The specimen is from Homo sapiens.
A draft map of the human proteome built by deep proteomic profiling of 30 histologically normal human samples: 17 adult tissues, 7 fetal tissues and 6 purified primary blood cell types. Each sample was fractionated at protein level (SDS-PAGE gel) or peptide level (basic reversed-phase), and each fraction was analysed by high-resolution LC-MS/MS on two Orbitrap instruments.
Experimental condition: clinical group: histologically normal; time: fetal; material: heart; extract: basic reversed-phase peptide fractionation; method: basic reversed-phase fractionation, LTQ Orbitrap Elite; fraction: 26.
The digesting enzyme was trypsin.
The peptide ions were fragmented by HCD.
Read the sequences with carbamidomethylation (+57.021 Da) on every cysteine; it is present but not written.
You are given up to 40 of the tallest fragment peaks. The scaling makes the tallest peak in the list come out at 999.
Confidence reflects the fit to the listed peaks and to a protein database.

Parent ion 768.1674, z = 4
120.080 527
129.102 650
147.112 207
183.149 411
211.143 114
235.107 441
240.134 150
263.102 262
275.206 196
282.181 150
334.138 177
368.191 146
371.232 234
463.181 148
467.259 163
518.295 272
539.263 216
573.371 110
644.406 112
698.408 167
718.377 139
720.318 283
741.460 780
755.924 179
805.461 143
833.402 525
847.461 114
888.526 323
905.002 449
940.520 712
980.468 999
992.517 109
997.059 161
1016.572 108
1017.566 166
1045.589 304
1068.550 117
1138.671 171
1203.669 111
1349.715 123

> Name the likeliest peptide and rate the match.
DFAEKELFPIAAQVDKEHLFPAAQVKK - secure

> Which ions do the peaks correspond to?
immonium F: 120.080
y1-H2O: 129.102
y1: 147.112
PI-CO internal: 183.149
PI internal: 211.143
a2: 235.107
PAA internal: 240.134
b2: 263.102
y2: 275.206
PIA internal: 282.181
b3: 334.138
PAAQ internal: 368.191
y7 2+: 371.232
b4: 463.181
PAAQV internal: 467.259
KELF internal: 518.295
b9 2+: 539.263
y5: 573.371
y6: 644.406
y12 2+: 698.408
b6: 720.318
y7: 741.460
y13 2+: 755.924
y14 2+: 805.461
b7: 833.402
y8: 888.526
y16 2+: 905.002
y17 2+: 940.520
b8: 980.468
y18 2+: 997.059
y19 2+: 1045.589
y10: 1138.671

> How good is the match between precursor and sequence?
Error in ppm: +2.3 (calculated m/z 768.1657).